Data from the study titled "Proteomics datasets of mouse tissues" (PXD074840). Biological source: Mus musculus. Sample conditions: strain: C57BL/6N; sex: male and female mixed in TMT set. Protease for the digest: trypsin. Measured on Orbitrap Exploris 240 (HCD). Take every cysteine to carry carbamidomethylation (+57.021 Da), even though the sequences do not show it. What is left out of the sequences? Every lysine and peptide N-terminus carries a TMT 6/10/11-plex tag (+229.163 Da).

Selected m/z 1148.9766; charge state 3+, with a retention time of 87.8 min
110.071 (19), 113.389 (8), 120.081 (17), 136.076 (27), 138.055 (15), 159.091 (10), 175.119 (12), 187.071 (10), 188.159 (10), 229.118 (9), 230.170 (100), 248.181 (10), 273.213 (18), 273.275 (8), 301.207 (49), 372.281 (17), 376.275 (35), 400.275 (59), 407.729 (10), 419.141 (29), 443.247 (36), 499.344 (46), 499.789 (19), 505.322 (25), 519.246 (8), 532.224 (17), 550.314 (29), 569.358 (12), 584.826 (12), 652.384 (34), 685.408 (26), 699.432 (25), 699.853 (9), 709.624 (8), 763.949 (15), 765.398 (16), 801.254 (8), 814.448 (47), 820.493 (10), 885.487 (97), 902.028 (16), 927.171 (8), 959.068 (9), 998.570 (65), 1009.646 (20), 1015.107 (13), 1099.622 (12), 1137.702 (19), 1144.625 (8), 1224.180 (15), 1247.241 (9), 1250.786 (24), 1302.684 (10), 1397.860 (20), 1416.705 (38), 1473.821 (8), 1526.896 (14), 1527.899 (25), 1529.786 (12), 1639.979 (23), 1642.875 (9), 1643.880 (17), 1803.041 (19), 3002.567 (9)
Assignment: AVVGEEALTSDDLLYLEFLQKFEK
Confidence: confident, 99%
Lower-ranked matches: -
Modified residues: only the fixed ones; Error: +0.9 ppm; Explained intensity: 77%; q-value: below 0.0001; Protein match: V-type proton ATPase subunit B, brain isoform (Atp6v1b2, P62814); Residues the ladder does not order: G4-E5, S10-D12
Fragment ions:
110.071 19 ?
113.389 8 ?
120.081 17 immonium F
136.076 27 immonium Y
138.055 15 ?
159.091 10 ?
175.119 12 ?
187.071 10 int. GE
188.159 10 ?
229.118 9 int. DL
230.170 100 cleaved tag
248.181 10 ?
273.213 18 a1
273.275 8 ?
301.207 49 b1
372.281 17 a2
376.275 35 y1
400.275 59 b2
407.729 10 ?
419.141 29 int. TSDD
443.247 36 ?
499.344 46 b3
499.789 19 ?
505.322 25 y2
519.246 8 ?
532.224 17 ?
550.314 29 ?
569.358 12 y5^2
584.826 12 ?
652.384 34 y3
685.408 26 b5
699.432 25 y7^2
699.853 9 ?
709.624 8 ?
763.949 15 y8^2
765.398 16 ?
801.254 8 ?
814.448 47 b6
820.493 10 y9^2
885.487 97 b7
902.028 16 y10^2
927.171 8 ?
959.068 9 ?
998.570 65 b8
1009.646 20 y4
1015.107 13 y12^2
1099.622 12 b9
1137.702 19 y5
1144.625 8 ?
1224.180 15 y16^2
1247.241 9 ?
1250.786 24 y6
1302.684 10 ?
1397.860 20 y7
1416.705 38 b12
1473.821 8 ?
1526.896 14 y8
1527.899 25 y8 13C
1529.786 12 b13
1639.979 23 y9
1642.875 9 b14
1643.880 17 b14 13C
1803.041 19 y10
3002.567 9 ?